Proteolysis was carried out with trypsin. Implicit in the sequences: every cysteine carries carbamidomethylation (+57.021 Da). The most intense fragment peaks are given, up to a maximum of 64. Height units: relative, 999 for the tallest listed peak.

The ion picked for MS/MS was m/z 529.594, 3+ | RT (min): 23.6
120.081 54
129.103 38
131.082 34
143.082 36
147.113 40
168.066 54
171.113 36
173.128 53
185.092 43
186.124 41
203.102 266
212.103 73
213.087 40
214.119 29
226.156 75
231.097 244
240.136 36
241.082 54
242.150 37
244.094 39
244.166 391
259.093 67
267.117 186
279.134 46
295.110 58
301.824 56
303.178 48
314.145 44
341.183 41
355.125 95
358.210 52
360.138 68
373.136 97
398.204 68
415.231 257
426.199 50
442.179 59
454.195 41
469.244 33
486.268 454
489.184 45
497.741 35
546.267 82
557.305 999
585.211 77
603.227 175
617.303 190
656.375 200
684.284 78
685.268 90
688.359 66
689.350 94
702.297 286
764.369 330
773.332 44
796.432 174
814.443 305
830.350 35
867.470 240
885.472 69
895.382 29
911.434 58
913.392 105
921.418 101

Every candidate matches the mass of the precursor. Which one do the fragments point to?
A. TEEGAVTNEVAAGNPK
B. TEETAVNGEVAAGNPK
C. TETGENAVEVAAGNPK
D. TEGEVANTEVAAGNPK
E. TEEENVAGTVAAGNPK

Pick E, TEEENVAGTVAAGNPK.

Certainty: very strong
What each peak is:
147.11: y1
244.17: y2
358.21: y3
415.23: y4
486.27: y5
557.31: y6
656.38: y7
814.44: y9
885.47: y10
231.10: b2
360.14: b3
489.18: b4
603.23: b5
702.30: b6
773.33: b7
830.35: b8
129.10: y1-H2O
226.16: y2-H2O
341.18: y3-NH3
398.20: y4-NH3
469.24: y5-NH3
796.43: y9-H2O
867.47: y10-H2O
213.09: b2-H2O
585.21: b5-H2O
684.28: b6-H2O
685.27: b6-NH3
913.39: b9-H2O
203.10: a2
143.08: internal AA
171.11: internal VA
186.12: internal NV-CO
212.10: internal NP
214.12: internal NV
241.08: internal EE-H2O
242.15: internal VAA
244.09: internal EN
259.09: internal EE
314.15: internal AAGN
355.13: internal EEN-H2O
373.14: internal EEN